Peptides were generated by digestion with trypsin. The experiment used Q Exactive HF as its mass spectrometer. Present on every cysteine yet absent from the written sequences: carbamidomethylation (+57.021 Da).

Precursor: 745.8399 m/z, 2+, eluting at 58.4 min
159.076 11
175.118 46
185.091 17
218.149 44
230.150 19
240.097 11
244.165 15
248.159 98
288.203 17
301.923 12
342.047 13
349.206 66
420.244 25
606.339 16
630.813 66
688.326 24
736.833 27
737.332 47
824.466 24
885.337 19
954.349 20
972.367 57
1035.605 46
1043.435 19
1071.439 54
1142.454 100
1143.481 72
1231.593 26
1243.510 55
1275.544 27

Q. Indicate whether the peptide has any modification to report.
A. Negative.

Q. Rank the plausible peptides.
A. DDGYRYDSVATTK
Posterior probability: 99%

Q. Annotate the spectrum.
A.
  230.150 y2-H2O
  248.159 y2
  349.206 y3
  420.244 y4
  606.339 y6
  630.813 y11 2+
  688.326 y12 2+
  736.833 parent-H2O 2+
  737.332 parent-NH3 2+
  885.337 b7
  954.349 b8-H2O
  972.367 b8
  1043.435 a9
  1071.439 b9
  1243.510 b11

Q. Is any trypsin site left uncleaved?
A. Yes: after R5 (1 in all).

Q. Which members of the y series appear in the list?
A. y2, y3, y4, y6, y11 and y12.

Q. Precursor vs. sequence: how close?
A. The theoretical value, m/z 745.8415, yields a relative error of -2.2 ppm.

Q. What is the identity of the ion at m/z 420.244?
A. m/z 420.244 is y4: the last 4 residues (ATTK), charge 1+.